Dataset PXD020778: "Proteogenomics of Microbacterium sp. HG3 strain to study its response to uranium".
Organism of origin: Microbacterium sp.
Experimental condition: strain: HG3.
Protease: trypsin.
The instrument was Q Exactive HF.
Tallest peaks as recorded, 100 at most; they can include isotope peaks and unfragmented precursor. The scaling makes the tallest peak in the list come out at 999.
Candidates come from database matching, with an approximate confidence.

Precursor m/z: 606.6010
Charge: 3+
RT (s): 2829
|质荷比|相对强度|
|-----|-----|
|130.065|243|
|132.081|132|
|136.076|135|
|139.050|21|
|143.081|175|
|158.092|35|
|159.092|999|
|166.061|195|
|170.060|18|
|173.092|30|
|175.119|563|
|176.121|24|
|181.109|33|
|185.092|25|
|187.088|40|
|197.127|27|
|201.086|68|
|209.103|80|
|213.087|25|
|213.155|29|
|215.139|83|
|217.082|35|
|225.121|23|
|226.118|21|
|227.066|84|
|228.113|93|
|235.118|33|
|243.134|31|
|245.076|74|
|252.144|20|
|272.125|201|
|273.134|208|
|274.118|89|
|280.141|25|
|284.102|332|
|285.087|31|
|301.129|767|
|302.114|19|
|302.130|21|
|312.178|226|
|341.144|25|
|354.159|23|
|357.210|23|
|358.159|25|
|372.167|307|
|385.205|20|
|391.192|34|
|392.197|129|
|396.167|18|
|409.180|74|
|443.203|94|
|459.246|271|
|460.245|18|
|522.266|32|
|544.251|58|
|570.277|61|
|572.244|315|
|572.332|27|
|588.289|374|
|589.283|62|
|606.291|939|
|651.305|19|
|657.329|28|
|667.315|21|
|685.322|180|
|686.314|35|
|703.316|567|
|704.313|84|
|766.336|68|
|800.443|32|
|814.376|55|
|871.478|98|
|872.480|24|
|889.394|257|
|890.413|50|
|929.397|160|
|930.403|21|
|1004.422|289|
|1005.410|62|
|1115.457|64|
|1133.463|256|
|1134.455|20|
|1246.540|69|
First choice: YHAAEIEDWDEFHR 0.99
Explained intensity: 70%
Bonds covered: 12 of 13
Interpreted peaks: 136.076 Y immonium | 143.081 internal-AA | 158.092 y1-NH3 | 159.092 W immonium | 173.092 internal-AE-CO | 175.119 y1 | 176.121 y1 13C | 181.109 internal-HA-CO | 201.086 internal-AE | 209.103 internal-HA | 215.139 internal-EI-CO | 217.082 internal-ED-CO | 225.121 internal-EI-H2O | 227.066 internal-ED-H2O | 243.134 internal-EI | 245.076 internal-ED | 272.125 internal-AAE | 273.134 a2 | 274.118 internal-DW-CO | 280.141 internal-HAA | 301.129 b2 | 302.114 internal-DW | 302.130 b2 13C | 312.178 y2 | 354.159 b3-H2O | 358.159 internal-IED | 372.167 b3 | 385.205 internal-AAEI | 409.180 internal-HAAE | 443.203 b4 | 459.246 y3 | 460.245 y3 13C | 544.251 a5 | 570.277 y4-H2O | 572.244 b5 | 588.289 y4 | 667.315 b6-H2O | 703.316 y5 | 704.313 y5 13C | 814.376 b7 | 889.394 y6 | 929.397 b8 | 930.403 b8 13C | 1004.422 y7 | 1115.457 y8-H2O | 1133.463 y8 | 1246.540 y9